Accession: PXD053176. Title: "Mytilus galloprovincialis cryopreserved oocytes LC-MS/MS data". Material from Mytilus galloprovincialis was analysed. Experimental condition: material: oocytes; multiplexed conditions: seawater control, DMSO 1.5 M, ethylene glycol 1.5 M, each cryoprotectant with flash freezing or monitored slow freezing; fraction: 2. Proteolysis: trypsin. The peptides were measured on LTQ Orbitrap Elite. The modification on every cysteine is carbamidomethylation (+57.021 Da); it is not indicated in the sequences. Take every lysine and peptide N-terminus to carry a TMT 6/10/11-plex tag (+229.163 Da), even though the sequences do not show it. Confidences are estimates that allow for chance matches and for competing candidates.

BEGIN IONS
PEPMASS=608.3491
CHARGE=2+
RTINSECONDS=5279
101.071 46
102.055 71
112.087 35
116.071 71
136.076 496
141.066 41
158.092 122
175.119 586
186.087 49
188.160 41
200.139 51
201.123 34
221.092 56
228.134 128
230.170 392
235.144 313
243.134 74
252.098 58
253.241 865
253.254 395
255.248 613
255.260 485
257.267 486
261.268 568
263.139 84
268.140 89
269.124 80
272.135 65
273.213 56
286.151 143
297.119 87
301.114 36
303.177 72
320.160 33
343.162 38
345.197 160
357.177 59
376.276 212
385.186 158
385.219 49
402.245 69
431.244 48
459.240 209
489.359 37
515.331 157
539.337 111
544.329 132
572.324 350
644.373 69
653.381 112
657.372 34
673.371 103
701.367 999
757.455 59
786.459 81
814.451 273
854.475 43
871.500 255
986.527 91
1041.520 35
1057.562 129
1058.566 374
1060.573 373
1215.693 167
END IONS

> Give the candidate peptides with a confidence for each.
DNLEIVQR (prob. 0.99)

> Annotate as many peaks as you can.
y1 (175.119), y2 (303.177), y3 (402.245), y4 (515.331), y5 (644.373), y6 (757.455), y7 (871.500), b1 (345.197), b2 (459.240), b3 (572.324), b4 (701.367), b5 (814.451), y1-17 (158.092), y2-17 (286.151), y3-17 (385.219), y7-17 (854.475), a2 (431.244), a3 (544.329), a4 (673.371), a5 (786.459), parent (1215.693), internal-NLE (357.177), immonium Q (101.071), immonium E (102.055), immonium R-17 (112.087), intact tag (230.170)

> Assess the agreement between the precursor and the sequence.
Against the calculated m/z of 608.3484, the error is +1.2 ppm.

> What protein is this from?
Complex 1 LYR protein domain-containing protein (MGAL_10B047928, A0A8B6D3H9), residues 59 to 66.

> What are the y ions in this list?
y1, y2, y3, y4, y5, y6 and y7.